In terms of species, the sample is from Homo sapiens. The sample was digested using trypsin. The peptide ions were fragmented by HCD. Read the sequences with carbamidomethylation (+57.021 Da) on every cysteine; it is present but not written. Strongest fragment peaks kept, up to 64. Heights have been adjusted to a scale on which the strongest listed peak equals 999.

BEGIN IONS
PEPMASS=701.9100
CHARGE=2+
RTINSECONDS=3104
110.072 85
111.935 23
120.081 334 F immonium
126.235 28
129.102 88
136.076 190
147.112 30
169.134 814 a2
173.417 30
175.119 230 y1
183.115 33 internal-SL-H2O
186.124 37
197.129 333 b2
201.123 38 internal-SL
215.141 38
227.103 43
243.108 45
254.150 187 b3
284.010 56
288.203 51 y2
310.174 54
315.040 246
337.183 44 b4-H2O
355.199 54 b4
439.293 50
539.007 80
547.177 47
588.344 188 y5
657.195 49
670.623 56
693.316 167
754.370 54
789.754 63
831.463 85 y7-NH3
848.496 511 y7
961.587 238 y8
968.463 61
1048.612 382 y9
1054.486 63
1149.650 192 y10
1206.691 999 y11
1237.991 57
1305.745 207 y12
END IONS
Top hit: PVGTSLFLQTALR
Certainty: secure
Mods: none
Chemical formula: C64H107N17O18
Theoretical neutral mass: 1401.7980 Da
Precursor mass error: +5.3 ppm